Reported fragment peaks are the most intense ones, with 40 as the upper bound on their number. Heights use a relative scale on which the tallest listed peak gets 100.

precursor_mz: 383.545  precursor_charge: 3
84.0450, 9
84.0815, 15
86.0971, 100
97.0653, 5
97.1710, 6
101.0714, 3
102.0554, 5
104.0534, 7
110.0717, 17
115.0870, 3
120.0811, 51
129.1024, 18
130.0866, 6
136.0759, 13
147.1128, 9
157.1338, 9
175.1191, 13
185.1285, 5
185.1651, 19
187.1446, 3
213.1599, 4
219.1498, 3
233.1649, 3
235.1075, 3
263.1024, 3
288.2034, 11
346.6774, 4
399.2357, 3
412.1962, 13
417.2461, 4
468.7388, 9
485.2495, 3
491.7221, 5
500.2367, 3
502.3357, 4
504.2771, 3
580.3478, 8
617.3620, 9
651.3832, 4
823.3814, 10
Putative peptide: LVIGGSHYFR
Chance of being right: 90%
PTMs: none | Chemical formula: C54H81N15O13 | Calculated mass: 1147.6138 Da | Intensity explained: 59% | Bond coverage: 4 of 9 | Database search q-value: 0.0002 | Protein: Kinesin-like protein (neb, Q7JMZ1) | Protein positions: 728-737 | Species: Drosophila melanogaster | Order taken from the database: L1-V2, G4-H7, Y8-F9
Ion assignments:
* 86.0971 = L/I immonium
* 120.0811 = F immonium
* 185.1651 = a2
* 110.0717 = H immonium
* 412.1962 = y7(2+)
* 175.1191 = y1
* 136.0759 = Y immonium
* 823.3814 = y7
* 468.7388 = y8(2+)
* 213.1599 = b2
* 485.2495 = y3

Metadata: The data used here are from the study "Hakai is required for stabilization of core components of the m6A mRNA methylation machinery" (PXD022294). The origin of the sample is Drosophila melanogaster. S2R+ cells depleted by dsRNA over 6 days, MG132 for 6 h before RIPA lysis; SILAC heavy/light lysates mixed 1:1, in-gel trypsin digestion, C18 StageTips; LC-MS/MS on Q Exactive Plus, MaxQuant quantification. Sample conditions: strain: S2R+; material: cells; genotype: control knockdown (lacZ dsRNA). Digest: trypsin. Fragment spectra were generated by HCD and measured on Q Exactive Plus.